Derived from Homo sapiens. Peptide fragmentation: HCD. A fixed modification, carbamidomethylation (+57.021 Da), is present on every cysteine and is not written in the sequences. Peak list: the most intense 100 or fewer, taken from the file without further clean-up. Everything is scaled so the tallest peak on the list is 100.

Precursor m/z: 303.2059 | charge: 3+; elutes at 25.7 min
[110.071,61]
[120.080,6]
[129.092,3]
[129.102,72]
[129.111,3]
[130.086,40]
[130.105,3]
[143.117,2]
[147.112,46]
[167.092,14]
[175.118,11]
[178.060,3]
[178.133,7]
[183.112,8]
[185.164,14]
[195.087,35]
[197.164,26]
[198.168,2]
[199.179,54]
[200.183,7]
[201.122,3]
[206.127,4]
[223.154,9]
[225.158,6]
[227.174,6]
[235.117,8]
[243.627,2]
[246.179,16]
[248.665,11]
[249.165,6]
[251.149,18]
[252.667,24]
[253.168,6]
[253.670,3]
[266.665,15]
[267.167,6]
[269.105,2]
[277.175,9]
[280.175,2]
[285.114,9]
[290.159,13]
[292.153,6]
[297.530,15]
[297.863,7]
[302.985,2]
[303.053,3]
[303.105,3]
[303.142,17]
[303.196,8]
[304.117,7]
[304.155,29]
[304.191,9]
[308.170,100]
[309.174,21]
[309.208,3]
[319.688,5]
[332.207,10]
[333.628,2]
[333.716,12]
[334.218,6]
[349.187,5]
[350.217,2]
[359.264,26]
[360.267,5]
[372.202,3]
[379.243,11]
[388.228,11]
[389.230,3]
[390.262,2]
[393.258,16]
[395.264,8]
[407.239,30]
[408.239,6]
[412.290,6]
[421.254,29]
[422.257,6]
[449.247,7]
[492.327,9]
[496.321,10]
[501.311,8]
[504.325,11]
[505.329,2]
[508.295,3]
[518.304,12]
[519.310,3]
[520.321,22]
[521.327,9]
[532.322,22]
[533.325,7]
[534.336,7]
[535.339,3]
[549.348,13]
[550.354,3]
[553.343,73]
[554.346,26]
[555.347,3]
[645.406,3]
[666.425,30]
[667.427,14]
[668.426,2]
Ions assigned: 147.112 y(1) | 246.179 y(2) | 359.264 y(3) | 496.321 y(4) | 248.665 y(4)(2+) | 553.343 y(5) | 277.175 y(5)(2+) | 666.425 y(6) | 333.716 y(6)(2+) | 390.262 y(7)(2+) | 412.290 b(4) | 549.348 b(5) | 129.102 y(1)-H2O | 130.086 y(1)-NH3 | 225.158 b(2)-NH3 | 395.264 b(4)-NH3 | 532.322 b(5)-NH3 | 266.665 b(5)-NH3(2+) | 645.406 b(6)-NH3 | 297.530 precursor-NH3(3+) | 308.170 internal-LGH | 350.217 internal-HLV | 407.239 internal-GHLV | 421.254 internal-LLGH | 110.071 immonium H | 130.105 y(1)-H2O+i | 249.165 y(4)(2+)+i | 267.167 b(5)-NH3(2+)+i | 297.863 precursor-NH3(3+)+i | 309.174 internal-LGH+i | 334.218 y(6)(2+)+i | 360.267 y(3)+i | 408.239 internal-GHLV+i | 422.257 internal-LLGH+i | 533.325 b(5)-NH3+i | 550.354 b(5)+i | 554.346 y(5)+i | 555.347 y(5)+2i | 667.427 y(6)+i | 668.426 y(6)+2i
Peptide call: KLLGHLVK
Assignment confidence: very high, 99%
Chemical formula: C43H78N12O9 | Calculated monoisotopic mass: 906.6015 Da | Backbone bonds with an ion: 7 of 7 | Protein's organism: Homo sapiens | Observed mass: 906.596 Da | Residues the ladder does not order: none